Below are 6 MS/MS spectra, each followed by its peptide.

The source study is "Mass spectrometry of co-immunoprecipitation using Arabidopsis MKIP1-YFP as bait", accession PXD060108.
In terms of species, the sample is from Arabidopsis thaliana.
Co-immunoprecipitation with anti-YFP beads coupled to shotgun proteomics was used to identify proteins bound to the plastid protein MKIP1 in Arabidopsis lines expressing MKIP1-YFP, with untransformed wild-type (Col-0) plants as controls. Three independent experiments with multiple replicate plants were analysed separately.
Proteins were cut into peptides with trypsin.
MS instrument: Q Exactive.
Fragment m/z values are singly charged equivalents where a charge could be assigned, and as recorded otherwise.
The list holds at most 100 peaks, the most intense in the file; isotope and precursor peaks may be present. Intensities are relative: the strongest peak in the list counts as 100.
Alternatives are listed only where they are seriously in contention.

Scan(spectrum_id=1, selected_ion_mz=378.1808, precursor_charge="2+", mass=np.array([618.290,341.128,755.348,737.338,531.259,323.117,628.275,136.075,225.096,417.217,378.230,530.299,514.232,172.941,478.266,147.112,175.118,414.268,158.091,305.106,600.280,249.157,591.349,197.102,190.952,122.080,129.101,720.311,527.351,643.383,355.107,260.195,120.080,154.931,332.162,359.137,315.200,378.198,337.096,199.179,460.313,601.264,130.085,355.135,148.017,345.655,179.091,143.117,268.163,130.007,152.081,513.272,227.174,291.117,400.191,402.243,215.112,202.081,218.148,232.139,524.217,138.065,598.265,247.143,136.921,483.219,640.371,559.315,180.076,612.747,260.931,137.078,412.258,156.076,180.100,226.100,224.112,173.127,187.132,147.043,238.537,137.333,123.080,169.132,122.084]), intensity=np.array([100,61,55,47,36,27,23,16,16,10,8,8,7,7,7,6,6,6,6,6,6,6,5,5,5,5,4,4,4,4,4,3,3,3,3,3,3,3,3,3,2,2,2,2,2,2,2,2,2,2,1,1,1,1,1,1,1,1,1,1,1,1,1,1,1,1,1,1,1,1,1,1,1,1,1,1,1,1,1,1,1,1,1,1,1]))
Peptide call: HSNGQGR 0.99
Residues whose order the peaks leave open: G4-Q5
Marked peaks: 158.09 y1-NH3 | 175.12 y1 | 197.10 a2 | 215.11 y2-NH3 | 225.10 b2 | 226.10 b2 isotope | 232.14 y2 | 400.19 y4-NH3 | 417.22 y4 | 514.23 y5-NH3 | 524.22 b5 | 531.26 y5 | 600.28 y6-H2O | 601.26 y6-NH3 | 618.29 y6 | 755.35 prec

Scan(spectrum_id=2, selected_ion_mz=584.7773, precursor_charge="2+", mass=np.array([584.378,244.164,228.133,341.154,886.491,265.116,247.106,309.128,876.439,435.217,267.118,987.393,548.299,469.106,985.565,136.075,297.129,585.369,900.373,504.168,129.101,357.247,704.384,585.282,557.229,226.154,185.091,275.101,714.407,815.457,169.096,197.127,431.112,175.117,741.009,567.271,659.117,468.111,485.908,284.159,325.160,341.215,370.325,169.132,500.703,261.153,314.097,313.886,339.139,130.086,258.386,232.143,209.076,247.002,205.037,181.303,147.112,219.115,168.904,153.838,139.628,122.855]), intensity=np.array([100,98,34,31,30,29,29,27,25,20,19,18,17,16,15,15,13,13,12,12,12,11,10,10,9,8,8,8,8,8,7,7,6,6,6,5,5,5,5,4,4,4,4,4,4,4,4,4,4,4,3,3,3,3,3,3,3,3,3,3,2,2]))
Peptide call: EYGDGVLSSNK 0.99
Residues whose order the peaks leave open: E1-Y2, G3-D4, G5-V6
Marked peaks: 129.10 y1-H2O | 130.09 y1-NH3 | 136.08 Imm-Y | 147.11 y1 | 261.15 y2 | 265.12 a2 | 275.10 b2-H2O | 435.22 y4 | 504.17 b5-H2O | 548.30 y5 | 704.38 y7 | 876.44 y9

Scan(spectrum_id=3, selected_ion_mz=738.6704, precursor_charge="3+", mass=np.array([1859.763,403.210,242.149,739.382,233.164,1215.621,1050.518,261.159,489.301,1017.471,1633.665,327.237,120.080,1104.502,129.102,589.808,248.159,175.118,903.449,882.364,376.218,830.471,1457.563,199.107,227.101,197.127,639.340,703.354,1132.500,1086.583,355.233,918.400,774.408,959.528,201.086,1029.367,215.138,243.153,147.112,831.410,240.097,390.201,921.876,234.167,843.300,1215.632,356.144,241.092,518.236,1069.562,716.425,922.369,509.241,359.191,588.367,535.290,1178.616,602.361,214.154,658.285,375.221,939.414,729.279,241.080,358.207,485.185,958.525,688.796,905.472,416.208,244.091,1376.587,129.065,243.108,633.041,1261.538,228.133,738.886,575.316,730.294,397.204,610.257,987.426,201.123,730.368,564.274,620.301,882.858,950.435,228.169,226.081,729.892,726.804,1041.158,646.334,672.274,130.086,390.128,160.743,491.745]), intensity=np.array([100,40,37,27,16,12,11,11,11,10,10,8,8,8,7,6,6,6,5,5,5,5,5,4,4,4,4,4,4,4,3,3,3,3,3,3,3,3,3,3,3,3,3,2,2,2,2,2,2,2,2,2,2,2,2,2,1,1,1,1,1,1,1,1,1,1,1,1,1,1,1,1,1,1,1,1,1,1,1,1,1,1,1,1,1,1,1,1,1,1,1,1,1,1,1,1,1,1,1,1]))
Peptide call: AGLLPEEENEDADQGKDPMR 0.99
Residues whose order the peaks leave open: A1-G2, P5-E6, E7-N9, A12-D13, P18-M19
Marked peaks: 129.07 b2 | 175.12 y1 | 199.11 int(PE-CO) | 214.15 a3 | 226.08 int(EN-H2O) | 227.10 int(PE) | 242.15 b3 | 243.15 b3 isotope | 244.09 int(EN) | 327.24 a4 | 355.23 b4 | 356.14 int(PEE) | 403.21 y3 | 416.21 y7²⁺ | 485.19 int(PEEE) | 509.24 y9²⁺ | 518.24 y4 | 646.33 y5 | 658.29 y17³⁺ | 703.35 y6 | 831.41 y7 | 921.88 y16-NH3²⁺ | 1017.47 y9 | 1132.50 y10 | 1261.54 y11 | 1633.67 y14 | 1859.76 y16

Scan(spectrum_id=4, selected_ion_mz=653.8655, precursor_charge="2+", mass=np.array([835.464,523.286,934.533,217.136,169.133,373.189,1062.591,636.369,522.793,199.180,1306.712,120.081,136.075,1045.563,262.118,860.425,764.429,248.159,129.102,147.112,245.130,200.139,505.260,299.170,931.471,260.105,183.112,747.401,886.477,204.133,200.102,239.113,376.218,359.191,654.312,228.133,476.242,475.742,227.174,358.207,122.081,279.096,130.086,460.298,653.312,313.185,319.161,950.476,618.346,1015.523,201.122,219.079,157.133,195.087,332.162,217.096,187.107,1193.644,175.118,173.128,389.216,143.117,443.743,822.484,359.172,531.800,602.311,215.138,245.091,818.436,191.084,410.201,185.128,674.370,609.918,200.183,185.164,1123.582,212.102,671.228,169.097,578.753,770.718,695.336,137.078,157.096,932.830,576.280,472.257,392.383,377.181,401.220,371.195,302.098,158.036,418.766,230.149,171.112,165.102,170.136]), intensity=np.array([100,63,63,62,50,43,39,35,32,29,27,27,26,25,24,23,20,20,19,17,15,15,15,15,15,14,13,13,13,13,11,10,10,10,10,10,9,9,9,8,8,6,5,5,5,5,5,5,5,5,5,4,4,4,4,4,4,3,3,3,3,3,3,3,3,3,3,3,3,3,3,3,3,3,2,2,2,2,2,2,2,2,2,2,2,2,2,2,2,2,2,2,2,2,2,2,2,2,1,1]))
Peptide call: LMQVAQIFQTK 0.99
Residues whose order the peaks leave open: L1-M2
Marked peaks: 120.08 Imm-F | 129.10 y1-H2O | 130.09 y1-NH3 | 143.12 int(VA-CO) | 147.11 y1 | 171.11 int(VA) | 200.10 int(AQ) | 200.14 int(QV-CO) | 217.14 a2 | 228.13 int(QV) | 230.15 y2-H2O | 245.13 b2 | 248.16 y2 | 260.11 int(MQ) | 299.17 int(QVA) | 313.19 int(AQI) | 358.21 y3-H2O | 359.17 int(MQV) | 359.19 y3-NH3 | 373.19 b3 | 376.22 y3 | 377.18 int(FQT) | 389.22 int(QIF) | 472.26 b4 | 522.79 y9-H2O²⁺ | 523.29 y4 | 531.80 y9²⁺ | 636.37 y5 | 747.40 y6-NH3 | 764.43 y6 | 818.44 y7-NH3 | 835.46 y7 | 934.53 y8 | 1045.56 y9-NH3 | 1062.59 y9 | 1306.71 prec

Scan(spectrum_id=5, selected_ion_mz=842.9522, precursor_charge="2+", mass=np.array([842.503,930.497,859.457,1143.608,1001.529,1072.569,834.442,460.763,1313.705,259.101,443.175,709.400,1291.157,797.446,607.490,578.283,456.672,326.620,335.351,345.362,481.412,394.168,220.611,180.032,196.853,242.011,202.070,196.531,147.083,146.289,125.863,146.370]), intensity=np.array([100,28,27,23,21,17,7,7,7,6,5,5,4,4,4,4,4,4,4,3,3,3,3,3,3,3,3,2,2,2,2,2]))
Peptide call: SNGLGLAAAAGGGSNLINK 0.90
Residues whose order the peaks leave open: S1-G3, G5-L6, G11-K19
Marked peaks: 259.10 b3 | 834.44 prec-NH3²⁺ | 859.46 y9 | 930.50 y10 | 1001.53 y11 | 1072.57 y12 | 1143.61 y13 | 1313.71 y15

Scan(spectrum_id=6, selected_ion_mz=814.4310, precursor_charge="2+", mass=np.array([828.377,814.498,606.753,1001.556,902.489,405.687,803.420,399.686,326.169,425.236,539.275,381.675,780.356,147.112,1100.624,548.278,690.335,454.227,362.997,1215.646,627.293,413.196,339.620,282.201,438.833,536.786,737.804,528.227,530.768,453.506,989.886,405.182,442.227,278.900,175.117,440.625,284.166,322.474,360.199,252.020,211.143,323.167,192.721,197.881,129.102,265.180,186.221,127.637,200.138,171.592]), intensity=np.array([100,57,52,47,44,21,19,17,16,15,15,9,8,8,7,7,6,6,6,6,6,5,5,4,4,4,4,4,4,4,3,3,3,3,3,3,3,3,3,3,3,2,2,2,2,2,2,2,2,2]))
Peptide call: DSPLDVVVINDTGGVK 0.90
Residues whose order the peaks leave open: D1-L4, N10-V15
Marked peaks: 129.10 y1-H2O | 147.11 y1 | 326.17 int(PLD) | 413.20 b4 | 425.24 int(PLDV) | 442.23 int(VIND) | 528.23 b5 | 627.29 b6 | 690.34 y7 | 803.42 y8 | 902.49 y9 | 1001.56 y10 | 1100.62 y11 | 1215.65 y12